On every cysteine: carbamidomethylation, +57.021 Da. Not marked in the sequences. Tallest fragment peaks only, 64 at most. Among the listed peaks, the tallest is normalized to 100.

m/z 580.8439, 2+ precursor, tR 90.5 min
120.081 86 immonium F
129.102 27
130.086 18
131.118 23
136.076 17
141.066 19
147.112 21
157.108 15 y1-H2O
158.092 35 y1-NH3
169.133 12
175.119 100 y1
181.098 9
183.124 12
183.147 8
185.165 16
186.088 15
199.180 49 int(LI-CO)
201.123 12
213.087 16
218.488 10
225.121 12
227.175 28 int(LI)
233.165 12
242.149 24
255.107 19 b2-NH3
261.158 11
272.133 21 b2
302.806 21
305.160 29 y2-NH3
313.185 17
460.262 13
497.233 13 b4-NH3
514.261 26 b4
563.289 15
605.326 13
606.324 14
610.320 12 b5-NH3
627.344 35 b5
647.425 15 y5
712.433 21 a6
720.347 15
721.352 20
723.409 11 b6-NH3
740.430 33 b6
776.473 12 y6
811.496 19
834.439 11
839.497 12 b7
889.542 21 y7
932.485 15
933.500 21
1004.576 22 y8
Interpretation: RDLELIVFR
Chance of being right: 99%
Precursor error: +1.6 ppm; Cleavages seen: 8 of 8; Protein match: Amidohydrolase/metallopeptidase (PMI0287, B4EUM2)

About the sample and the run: The study's record names Candida albicans and Proteus mirabilis HI4320. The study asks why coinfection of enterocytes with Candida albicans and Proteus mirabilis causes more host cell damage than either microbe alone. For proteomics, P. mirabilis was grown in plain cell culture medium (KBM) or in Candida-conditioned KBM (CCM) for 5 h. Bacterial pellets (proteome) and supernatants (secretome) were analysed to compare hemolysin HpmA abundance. Recorded for this sample: strain: HI4320; medium: KBM cell culture medium; treatment: none (unconditioned medium); time: 5 h. The digestion used trypsin. Run on Q Exactive HF.